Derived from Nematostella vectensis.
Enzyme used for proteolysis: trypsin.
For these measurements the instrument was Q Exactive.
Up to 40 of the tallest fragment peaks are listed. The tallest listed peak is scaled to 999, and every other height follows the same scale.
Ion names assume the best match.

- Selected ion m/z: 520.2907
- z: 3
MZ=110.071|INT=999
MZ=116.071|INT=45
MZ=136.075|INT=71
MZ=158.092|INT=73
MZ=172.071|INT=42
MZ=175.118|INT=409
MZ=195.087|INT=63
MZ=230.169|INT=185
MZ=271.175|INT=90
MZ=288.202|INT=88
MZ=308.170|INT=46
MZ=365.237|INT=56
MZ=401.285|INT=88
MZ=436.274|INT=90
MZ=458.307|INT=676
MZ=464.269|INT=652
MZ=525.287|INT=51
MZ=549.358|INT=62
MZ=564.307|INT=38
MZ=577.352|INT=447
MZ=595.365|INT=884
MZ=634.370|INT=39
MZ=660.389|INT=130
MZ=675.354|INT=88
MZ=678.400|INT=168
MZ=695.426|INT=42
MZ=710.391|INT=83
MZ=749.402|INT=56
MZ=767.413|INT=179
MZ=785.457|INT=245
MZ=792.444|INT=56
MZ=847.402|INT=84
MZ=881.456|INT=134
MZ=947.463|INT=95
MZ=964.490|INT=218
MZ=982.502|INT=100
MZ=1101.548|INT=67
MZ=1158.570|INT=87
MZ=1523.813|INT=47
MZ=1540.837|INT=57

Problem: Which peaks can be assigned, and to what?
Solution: 175.12 (y1 +R), 288.20 (y2 +I), 401.29 (y3 +I), 458.31 (y4 +G), 595.37 (y5 +H), 710.39 (y6 +D), 767.41 (y7 +G), 881.46 (y8 +N), 982.50 (y9 +T), 464.27 (b2 +(+229.16)-YA), 577.35 (b3 +L), 678.40 (b4 +T), 792.44 (b5 +N), 964.49 (b7 +GD), 1101.55 (b8 +H), 1158.57 (b9 +G), 158.09 (y1-NH3), 271.18 (y2-NH3), 749.40 (y7-H2O), 660.39 (b4-H2O), 947.46 (b7-NH3), 365.24 (a1), 436.27 (a2), 549.36 (a3), 172.07 (int(NG)), 195.09 (int(HG)), 308.17 (int(HGI)), 110.07 (imm. H), 136.08 (imm. Y), 230.17 (whole tag)

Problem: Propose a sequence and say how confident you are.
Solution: (+229.16)-YALTNGDHGIIR (confident)

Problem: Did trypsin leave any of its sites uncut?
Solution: Missed cleavages: none.